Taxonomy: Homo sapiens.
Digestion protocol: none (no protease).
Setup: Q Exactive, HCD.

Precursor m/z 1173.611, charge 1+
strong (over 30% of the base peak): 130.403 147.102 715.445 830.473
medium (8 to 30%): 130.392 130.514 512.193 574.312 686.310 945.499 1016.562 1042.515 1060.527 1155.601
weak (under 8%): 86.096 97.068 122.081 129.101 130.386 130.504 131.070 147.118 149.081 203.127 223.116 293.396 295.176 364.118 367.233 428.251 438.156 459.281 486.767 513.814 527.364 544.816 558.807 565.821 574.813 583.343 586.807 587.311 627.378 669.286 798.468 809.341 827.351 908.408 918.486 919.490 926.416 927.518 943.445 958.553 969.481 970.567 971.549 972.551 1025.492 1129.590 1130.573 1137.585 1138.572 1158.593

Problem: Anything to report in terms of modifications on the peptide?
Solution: None.

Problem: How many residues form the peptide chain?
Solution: It contains 11 residues.

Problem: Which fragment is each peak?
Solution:
- 715.445: y7
- 830.473: y8 +D
- 945.499: y9 +D
- 686.310: b6
- 943.445: b9 +GTV
- 1042.515: b10 +V
- 627.378: y6-NH3
- 512.193: b5-H2O
- 669.286: b6-NH3
- 827.351: b8-NH3
- 926.416: b9-NH3
- 1025.492: b10-NH3
- 1155.601: precursor-H2O
- 86.096: immonium L/I

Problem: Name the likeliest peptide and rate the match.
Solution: VEDDARGTVVL
Match probability: 0.99
Next best: none

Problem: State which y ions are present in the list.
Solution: y7, y8 and y9.

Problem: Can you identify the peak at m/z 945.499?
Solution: The peak at m/z 945.499 is y9: the last 9 residues (DDARGTVVL), charge 1+.